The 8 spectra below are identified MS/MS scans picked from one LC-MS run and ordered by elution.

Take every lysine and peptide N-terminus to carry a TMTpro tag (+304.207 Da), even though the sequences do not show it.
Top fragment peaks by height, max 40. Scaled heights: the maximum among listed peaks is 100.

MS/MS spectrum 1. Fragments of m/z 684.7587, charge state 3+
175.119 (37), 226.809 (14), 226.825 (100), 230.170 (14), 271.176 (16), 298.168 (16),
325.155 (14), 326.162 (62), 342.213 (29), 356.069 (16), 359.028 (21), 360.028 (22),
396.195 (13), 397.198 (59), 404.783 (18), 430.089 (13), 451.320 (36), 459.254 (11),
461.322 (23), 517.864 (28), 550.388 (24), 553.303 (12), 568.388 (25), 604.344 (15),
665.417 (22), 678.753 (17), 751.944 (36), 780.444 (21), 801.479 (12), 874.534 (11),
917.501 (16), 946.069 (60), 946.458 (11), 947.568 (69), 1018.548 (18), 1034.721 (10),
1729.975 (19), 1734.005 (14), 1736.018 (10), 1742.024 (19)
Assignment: KALLTHDDVK
Estimated confidence: firm
Modifications: only the fixed ones
Elemental formula: C74[13C]21H161N17[15N]6O25
Calculated monoisotopic mass: 2051.2561 Da
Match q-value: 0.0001
Observed mass: 2051.254 Da
Labelled peaks: 404.783 -> b(2)^2+ | 451.320 -> y(1) | 459.254 -> y(5)^2+ | 461.322 -> b(3)^2+ | 517.864 -> b(4)^2+ | 550.388 -> y(2) | 568.388 -> b(5)^2+ | 665.417 -> y(3) | 678.753 -> precursor-H2O^3+ | 751.944 -> b(8)^2+ | 780.444 -> y(4) | 801.479 -> b(9)^2+ | 917.501 -> y(5) | 1018.548 -> y(6) | 1034.721 -> b(4)

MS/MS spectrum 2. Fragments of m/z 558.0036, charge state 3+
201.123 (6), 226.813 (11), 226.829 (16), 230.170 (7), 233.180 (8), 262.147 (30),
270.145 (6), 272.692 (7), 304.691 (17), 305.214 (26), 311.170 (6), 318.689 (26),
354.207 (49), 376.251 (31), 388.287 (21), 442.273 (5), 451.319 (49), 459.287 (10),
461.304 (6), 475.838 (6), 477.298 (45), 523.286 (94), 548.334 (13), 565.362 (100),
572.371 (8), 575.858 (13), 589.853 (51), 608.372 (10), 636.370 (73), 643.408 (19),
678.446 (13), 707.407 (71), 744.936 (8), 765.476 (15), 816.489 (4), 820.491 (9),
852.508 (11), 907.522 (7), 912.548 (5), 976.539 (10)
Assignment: AM[Oxidation]IALSSINK
Estimated confidence: firm
Modifications: oxidation on M2
Elemental formula: C61[13C]14H132N14[15N]4O21S
Calculated monoisotopic mass: 1670.9886 Da
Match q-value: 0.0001
Observed mass: 1670.989 Da
Labelled peaks: 201.123 -> int(LS) | 305.214 -> whole tag | 376.251 -> b(1) | 451.319 -> y(1) | 459.287 -> b(2)-CH4SO | 523.286 -> b(2) | 548.334 -> y(2)-NH3 | 565.362 -> y(2) | 572.371 -> b(3)-CH4SO | 608.372 -> a(3) | 636.370 -> b(3) | 643.408 -> b(4)-CH4SO | 678.446 -> y(3) | 707.407 -> b(4) | 765.476 -> y(4) | 820.491 -> b(5) | 852.508 -> y(5) | 907.522 -> b(6) | 976.539 -> b(7)-H2O

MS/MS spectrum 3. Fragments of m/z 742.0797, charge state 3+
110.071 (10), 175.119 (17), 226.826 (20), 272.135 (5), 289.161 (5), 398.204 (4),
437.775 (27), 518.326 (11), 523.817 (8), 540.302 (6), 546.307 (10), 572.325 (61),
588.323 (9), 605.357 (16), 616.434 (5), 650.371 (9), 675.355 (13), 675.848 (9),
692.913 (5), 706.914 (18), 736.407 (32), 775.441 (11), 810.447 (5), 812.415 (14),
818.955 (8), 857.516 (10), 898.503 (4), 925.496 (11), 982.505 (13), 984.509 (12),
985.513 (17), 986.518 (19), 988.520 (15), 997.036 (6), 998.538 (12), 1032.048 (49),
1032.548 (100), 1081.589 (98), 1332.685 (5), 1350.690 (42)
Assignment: GGVSLRPGDGVIHSWLNR
Estimated confidence: firm
Modifications: only the fixed ones
Elemental formula: C92[13C]7H159N29[15N]2O27
Calculated monoisotopic mass: 2223.2197 Da
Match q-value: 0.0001
Observed mass: 2223.217 Da
Labelled peaks: 110.071 -> imm(H) | 175.119 -> y(1) | 272.135 -> y(2)-NH3 | 289.161 -> y(2) | 437.775 -> b(6)^2+ | 518.326 -> b(3) | 572.325 -> b(9)^2+ | 588.323 -> y(4) | 605.357 -> b(4) | 650.371 -> b(11)^2+ | 675.355 -> y(5) | 675.848 -> y(12)^2+ | 706.914 -> b(12)^2+ | 736.407 -> precursor-NH3^3+ | 775.441 -> b(13)^2+ | 810.447 -> y(14)^2+ | 812.415 -> y(6) | 818.955 -> b(14)^2+ | 857.516 -> b(6)-NH3 | 925.496 -> y(7) | 1081.589 -> y(9) | 1332.685 -> y(12)-H2O | 1350.690 -> y(12)

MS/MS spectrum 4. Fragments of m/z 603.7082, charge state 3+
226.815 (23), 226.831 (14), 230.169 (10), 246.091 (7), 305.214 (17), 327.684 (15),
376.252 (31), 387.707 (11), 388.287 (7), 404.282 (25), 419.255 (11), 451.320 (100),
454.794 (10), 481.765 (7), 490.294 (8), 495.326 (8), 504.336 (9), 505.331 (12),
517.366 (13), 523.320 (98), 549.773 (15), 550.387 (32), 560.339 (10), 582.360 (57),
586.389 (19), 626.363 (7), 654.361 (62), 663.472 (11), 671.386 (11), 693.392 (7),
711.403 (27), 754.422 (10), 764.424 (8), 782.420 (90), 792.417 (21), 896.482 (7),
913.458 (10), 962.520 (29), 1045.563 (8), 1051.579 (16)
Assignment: QTGGSGLGLAIVK
Estimated confidence: good
Modifications: only the fixed ones
Elemental formula: C68[13C]14H143N17[15N]4O23
Calculated monoisotopic mass: 1808.1017 Da
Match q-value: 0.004
Observed mass: 1808.103 Da
Labelled peaks: 305.214 -> whole tag | 451.320 -> y(1) | 550.387 -> y(2) | 663.472 -> y(3) | 764.424 -> a(6) | 792.417 -> b(6) | 962.520 -> b(8)
Apparently also in the isolation window: AFMQMNAEMK (3+), giving 523.320 -> b(2) | 582.360 -> y(2) | 654.361 -> b(3) | 711.403 -> y(3) | 782.420 -> b(4) | 896.482 -> y(5) | 913.458 -> b(5)

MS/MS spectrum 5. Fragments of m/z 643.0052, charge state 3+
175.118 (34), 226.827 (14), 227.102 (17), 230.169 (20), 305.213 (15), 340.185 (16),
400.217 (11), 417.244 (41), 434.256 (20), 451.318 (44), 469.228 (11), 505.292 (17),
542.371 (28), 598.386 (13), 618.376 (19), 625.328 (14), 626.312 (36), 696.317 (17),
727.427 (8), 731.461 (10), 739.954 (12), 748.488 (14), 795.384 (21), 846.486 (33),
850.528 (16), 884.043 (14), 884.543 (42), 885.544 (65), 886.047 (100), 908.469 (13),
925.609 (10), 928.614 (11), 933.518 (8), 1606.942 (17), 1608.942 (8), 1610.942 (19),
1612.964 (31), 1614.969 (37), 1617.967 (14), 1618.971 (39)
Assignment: M[Oxidation]DEVIYEEFK
Estimated confidence: good
Modifications: oxidation on M1
Elemental formula: C75[13C]14H137N13[15N]4O27S
Calculated monoisotopic mass: 1925.9942 Da
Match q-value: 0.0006
Observed mass: 1925.994 Da
Labelled peaks: 305.213 -> whole tag | 451.318 -> y(1) | 598.386 -> y(2) | 696.317 -> b(3) | 727.427 -> y(3) | 795.384 -> b(4) | 908.469 -> b(5)
Apparently also in the isolation window: EALLDSLKK (3+), giving 505.292 -> b(2) | 618.376 -> b(3) | 731.461 -> b(4) | 846.486 -> b(5) | 933.518 -> b(6)

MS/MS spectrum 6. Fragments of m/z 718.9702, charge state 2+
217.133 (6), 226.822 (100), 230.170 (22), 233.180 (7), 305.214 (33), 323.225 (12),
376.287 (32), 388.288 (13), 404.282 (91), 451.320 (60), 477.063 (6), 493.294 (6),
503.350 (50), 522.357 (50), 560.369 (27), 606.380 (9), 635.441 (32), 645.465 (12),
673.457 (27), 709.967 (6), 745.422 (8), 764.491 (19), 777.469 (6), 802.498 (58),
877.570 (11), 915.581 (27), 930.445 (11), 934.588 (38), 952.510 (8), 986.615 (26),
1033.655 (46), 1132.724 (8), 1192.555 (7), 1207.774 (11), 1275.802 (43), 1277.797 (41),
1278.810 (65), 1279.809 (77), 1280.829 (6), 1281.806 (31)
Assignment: VVGLELAK
Estimated confidence: firm
Modifications: only the fixed ones
Elemental formula: C54[13C]14H119N11[15N]4O17
Calculated monoisotopic mass: 1435.9259 Da
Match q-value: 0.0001
Observed mass: 1435.926 Da
Labelled peaks: 305.214 -> whole tag | 376.287 -> a(1) | 404.282 -> b(1) | 451.320 -> y(1) | 503.350 -> b(2) | 522.357 -> y(2) | 560.369 -> b(3) | 635.441 -> y(3) | 645.465 -> a(4) | 673.457 -> b(4) | 709.967 -> precursor-H2O^2+ | 802.498 -> b(5) | 877.570 -> y(5) | 915.581 -> b(6) | 934.588 -> y(6) | 986.615 -> b(7) | 1033.655 -> y(7)

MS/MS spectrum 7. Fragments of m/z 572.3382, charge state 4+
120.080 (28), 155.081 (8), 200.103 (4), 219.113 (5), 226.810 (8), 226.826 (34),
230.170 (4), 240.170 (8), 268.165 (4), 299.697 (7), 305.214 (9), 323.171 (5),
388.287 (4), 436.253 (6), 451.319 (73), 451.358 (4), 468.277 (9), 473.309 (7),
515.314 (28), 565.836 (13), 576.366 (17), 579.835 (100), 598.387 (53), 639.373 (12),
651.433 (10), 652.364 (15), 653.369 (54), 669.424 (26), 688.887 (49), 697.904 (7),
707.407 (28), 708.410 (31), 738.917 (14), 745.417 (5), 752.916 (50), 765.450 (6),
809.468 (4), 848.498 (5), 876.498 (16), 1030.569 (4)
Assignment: YEKEFAQLAFK
Estimated confidence: firm
Modifications: only the fixed ones
Elemental formula: C90[13C]21H171N17[15N]6O27
Calculated monoisotopic mass: 2285.3241 Da
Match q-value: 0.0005
Observed mass: 2285.324 Da
Labelled peaks: 120.080 -> imm(F) | 200.103 -> int(AQ) | 219.113 -> int(FA) | 299.697 -> y(2)^2+ | 305.214 -> whole tag | 451.319 -> y(1) | 468.277 -> b(1) | 515.314 -> b(3)^2+ | 579.835 -> b(4)^2+ | 598.387 -> y(2) | 653.369 -> b(5)^2+ | 669.424 -> y(3) | 688.887 -> b(6)^2+ | 752.916 -> b(7)^2+

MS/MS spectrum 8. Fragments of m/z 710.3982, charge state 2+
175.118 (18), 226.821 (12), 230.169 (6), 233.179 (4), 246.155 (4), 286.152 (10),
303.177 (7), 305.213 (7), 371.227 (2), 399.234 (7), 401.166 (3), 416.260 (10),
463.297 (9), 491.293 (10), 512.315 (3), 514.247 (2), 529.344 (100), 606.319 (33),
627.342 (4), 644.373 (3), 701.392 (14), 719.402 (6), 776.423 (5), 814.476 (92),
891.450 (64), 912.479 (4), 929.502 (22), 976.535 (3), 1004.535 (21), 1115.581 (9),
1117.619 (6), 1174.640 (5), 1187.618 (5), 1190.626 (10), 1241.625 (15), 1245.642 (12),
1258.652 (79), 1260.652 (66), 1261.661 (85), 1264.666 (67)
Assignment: WDLGDIIGAR
Estimated confidence: firm
Modifications: only the fixed ones
Elemental formula: C58[13C]7H103N15[15N]2O18
Calculated monoisotopic mass: 1418.7843 Da
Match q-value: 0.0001
Observed mass: 1418.782 Da
Labelled peaks: 175.118 -> y(1) | 246.155 -> y(2) | 286.152 -> y(3)-NH3 | 303.177 -> y(3) | 305.213 -> whole tag | 399.234 -> y(4)-NH3 | 401.166 -> int(DLGD) | 416.260 -> y(4) | 463.297 -> a(1) | 491.293 -> b(1) | 512.315 -> y(5)-NH3 | 529.344 -> y(5) | 606.319 -> b(2) | 627.342 -> y(6)-NH3 | 644.373 -> y(6) | 701.392 -> y(7) | 719.402 -> b(3) | 776.423 -> b(4) | 814.476 -> y(8) | 891.450 -> b(5) | 912.479 -> y(9)-NH3 | 929.502 -> y(9) | 976.535 -> a(6) | 1004.535 -> b(6) | 1117.619 -> b(7) | 1174.640 -> b(8)

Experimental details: Protease: trypsin. Analysis was carried out on Orbitrap Fusion Lumos.